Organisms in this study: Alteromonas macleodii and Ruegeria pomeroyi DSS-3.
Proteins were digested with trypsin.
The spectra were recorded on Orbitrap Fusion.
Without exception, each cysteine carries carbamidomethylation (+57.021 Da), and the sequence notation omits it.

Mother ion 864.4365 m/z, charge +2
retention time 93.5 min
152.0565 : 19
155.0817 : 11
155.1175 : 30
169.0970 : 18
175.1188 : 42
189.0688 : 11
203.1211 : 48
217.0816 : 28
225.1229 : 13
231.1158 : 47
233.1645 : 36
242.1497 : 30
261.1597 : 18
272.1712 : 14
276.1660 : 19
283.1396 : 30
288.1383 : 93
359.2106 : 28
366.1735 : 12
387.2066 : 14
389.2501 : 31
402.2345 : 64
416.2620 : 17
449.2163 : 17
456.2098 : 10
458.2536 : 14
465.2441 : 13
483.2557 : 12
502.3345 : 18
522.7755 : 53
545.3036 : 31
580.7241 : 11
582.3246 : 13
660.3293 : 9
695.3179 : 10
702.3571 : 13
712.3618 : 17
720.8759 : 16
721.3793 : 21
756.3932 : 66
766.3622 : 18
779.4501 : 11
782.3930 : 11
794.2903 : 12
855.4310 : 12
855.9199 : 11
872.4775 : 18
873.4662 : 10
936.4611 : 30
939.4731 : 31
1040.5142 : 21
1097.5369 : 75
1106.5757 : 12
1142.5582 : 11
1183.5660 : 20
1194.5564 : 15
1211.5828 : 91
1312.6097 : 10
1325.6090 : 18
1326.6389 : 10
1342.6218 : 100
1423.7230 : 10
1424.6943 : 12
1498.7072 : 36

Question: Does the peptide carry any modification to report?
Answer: No.

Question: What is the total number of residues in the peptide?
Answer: It contains 16 residues.

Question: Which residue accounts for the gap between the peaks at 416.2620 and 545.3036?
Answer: The gap equals 129.0416 and corresponds to glutamate (E), which has a residue mass of 129.0426.

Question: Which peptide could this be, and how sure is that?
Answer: SEAPALDEVRDELAGR (90%)

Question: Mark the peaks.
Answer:
756.3932: y14^2
522.7755: y9^2
175.1188: y1
545.3036: y5
242.1497: internal-LAG
217.0816: b2
721.3793: y13^2 M+1
1183.5660: b11
712.3618: y13-NH3^2
416.2620: y4
720.8759: y13^2
458.2536: y8^2
855.4310: parent-H2O^2
855.9199: parent-NH3^2
456.2098: b5
1312.6097: b12
1423.7230: y13-NH3
660.3293: y6
Likely co-fragmented peptide: VMGVMNGTCNYILTR, charge 2, m/z 864.91; its peaks: b2 231.1158, y2 276.1660, b3 288.1383, b4 387.2066, y3 389.2501, y4 502.3345, y7 939.4731, y8 1040.5142, y9 1097.5369, y10 1211.5828, y11 1342.6218, y13 1498.7072